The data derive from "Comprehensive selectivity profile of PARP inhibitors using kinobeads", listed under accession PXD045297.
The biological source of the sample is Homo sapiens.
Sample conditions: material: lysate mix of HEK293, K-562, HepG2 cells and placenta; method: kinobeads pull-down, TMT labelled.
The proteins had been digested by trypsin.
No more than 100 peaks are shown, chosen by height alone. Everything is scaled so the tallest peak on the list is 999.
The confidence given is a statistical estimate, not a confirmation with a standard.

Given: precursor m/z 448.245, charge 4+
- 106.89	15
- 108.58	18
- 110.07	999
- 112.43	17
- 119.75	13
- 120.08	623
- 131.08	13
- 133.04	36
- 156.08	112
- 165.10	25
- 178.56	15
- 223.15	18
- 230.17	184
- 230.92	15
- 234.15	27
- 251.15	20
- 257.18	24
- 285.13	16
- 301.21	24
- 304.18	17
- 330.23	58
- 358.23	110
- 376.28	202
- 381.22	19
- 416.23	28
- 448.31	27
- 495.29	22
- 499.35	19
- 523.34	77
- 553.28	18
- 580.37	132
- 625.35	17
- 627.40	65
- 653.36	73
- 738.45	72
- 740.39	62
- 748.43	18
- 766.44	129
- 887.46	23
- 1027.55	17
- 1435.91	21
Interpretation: [TMT6plex]-QHGTLHFC[Carbamidomethyl]GFK[TMT6plex]
Certainty: almost certain
PTMs: a TMT 6/10/11-plex tag on the N-terminus, carbamidomethylation on C8 and a TMT 6/10/11-plex tag on K11; Chemical formula: C76[13C]8H126N20[15N]2O19S; Cleavages seen: 9 of 10; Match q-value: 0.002; Measured neutral mass: 1788.951 Da; Cleavage: one end was not made by the enzyme
Interpreted peaks: immonium H 110.07, immonium F 120.08, immonium C(cam) 133.04, internal LH-CO 223.15, tag ion 230.17, internal LH 251.15, a1 330.23, b1 358.23, y1 376.28, b2 495.29, y2 523.34, y3 580.37, b4 653.36, a5 738.45, y4 740.39, b5-H2O 748.43, b5 766.44, y5 887.46